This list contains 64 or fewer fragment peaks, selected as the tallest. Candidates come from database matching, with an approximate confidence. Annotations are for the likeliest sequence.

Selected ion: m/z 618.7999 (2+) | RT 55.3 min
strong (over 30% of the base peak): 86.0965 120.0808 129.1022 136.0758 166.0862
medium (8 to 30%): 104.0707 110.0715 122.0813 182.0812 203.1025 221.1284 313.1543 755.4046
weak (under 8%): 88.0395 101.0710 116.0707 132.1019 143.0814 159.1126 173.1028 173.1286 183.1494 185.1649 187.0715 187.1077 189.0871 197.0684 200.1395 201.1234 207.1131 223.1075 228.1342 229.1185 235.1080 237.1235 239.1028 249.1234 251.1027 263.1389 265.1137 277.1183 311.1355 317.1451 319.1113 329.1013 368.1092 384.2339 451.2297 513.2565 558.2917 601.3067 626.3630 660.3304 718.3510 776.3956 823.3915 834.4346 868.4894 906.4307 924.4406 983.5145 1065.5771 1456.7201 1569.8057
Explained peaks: 120.08 imm. F | 136.08 imm. Y | 166.09 y1 | 189.09 b2 | 313.15 y2 | 660.33 b7 | 823.39 b8 | 906.43 b9-H2O | 924.44 b9
Putative IDs:
1. STNKGTAYTFF, probability 0.99
Modifications: none | Formula: C57H81N13O18 | Monoisotopic mass: 1235.5823 Da | Precursor error: +2.4 ppm | Share of listed intensity explained: 35% | Cleavages seen: 5 of 10 | Observed mass: 1235.585 Da | Residues the ladder does not order: S1-T2, N3-A7

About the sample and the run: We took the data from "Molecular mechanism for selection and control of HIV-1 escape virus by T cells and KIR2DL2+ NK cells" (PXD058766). Species listed for the study: Homo sapiens and Human immunodeficiency virus 1. HLA class I-peptide complexes immunoprecipitated with W6/32 from infected cells, acid-eluted, RP-HPLC pre-fractionated into odd/even pools; nanoLC C18 60 min gradient, Q Exactive HF-X DDA, HCD. Sample details: strain: CD4.221-C*12:02; material: B lymphoblastoid cells; treatment: HIV-1 NL4-3 PolV472A infection; genotype: virus Pol V472A mutant; time: 3 days post infection; extract: HLA class I peptides (W6/32 immunoprecipitation); fraction: odd fraction pool. Undigested sample; no protease applied.